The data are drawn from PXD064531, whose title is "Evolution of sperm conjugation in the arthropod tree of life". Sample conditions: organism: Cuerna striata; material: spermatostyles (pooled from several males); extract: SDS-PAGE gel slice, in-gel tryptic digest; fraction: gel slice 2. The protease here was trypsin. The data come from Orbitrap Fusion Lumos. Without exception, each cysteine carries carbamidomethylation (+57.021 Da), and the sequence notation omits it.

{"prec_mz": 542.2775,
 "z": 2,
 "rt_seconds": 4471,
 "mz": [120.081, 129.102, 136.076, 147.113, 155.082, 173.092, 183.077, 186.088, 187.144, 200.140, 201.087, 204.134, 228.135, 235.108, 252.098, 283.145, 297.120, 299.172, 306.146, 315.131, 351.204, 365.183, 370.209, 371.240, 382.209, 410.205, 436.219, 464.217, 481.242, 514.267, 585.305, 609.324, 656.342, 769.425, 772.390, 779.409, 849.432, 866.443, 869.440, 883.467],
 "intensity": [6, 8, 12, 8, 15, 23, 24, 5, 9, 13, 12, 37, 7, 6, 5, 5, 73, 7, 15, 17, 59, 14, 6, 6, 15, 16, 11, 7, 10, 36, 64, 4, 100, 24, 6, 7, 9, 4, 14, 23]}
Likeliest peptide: EANLAAYFGK
Certainty: 0.99
Alternative assignments: nothing close
PTMs: none; Theoretical neutral mass: 1082.5397 Da; Protein: Dihydrolipoamide dehydrogenase (g.22766, A0A1B6GMW1); Precursor neutral mass: 1082.540 Da
Annotated peaks:
656.342  y6
297.120  b3-H2O
585.305  y5
351.204  y3
204.134  y2
514.267  y4
769.425  y7
183.077  b2-H2O
173.092  a2
883.467  y8
315.131  b3
410.205  b4-H2O
306.146  internal AAY
200.140  internal NL-CO
136.076  Y immonium
201.087  b2
481.242  b5-H2O
147.113  y1
129.102  y1-H2O
228.135  internal NL
299.172  internal ANL
235.108  internal AY
370.209  internal ANLA
120.081  F immonium
186.088  internal AN
866.443  y8-NH3